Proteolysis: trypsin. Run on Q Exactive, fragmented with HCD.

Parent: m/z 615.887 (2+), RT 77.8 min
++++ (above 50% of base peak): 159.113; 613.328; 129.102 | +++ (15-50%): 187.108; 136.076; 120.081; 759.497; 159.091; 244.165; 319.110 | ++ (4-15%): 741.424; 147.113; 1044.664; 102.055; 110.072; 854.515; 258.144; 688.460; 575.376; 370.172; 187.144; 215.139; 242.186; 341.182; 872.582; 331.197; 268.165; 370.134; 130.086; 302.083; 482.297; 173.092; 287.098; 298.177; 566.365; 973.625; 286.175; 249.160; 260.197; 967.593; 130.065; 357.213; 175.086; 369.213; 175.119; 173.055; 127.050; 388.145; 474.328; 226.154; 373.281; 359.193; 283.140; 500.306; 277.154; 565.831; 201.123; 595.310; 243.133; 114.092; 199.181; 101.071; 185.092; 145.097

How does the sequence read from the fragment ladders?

Converting the precursor at m/z 615.887 (2+) to neutral mass gives 1229.759 Da.

y series read C-terminus first; origin at water plus a proton (19.018):
y1 147.113: +128.095 = K
y2 260.197: +113.084 = L/I
y3 373.281: +113.084 = L/I
y4 474.328: +101.047 = T
y5 575.376: +101.048 = T
y6 688.460: +113.084 = L/I
y7 759.497: +71.037 = A
y8 872.582: +113.085 = L/I
y9 973.625: +101.043 = T
y10 1044.664: +71.039 = A
Mass difference, last y ion to MH+: 186.10 = a gap that may be S + V (this step gives no order)

Start at 1.007 (a proton) and follow the b series from the N-terminus:
b2 187.108: +186.101 = a gap that may be S + V (this step gives no order)
b3 258.144: +71.036 = A
b4 359.193: +101.049 = T

These steps get as far as <gap 186.101>ATLALTTLLK, leaving the gaps open. Mass does not tell L from I, so L stands for either.

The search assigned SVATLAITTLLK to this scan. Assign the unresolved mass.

The gap of 186.101 is SV, calculated 186.100.
Whole peptide: calculated 1229.759 Da, measured 1229.759.

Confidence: 99%
Matched peaks: 129.102 y1-H2O, 130.086 y1-NH3, 147.113 y1, 159.113 a2, 187.108 b2, 242.186 y2-H2O, 258.144 b3, 260.197 y2, 268.165 int ATL-H2O, 286.175 int ATL, 331.197 a4, 341.182 b4-H2O, 357.213 int ATLA, 359.193 b4, 373.281 y3, 474.328 y4, 575.376 y5, 688.460 y6, 759.497 y7, 872.582 y8, 973.625 y9, 1044.664 y10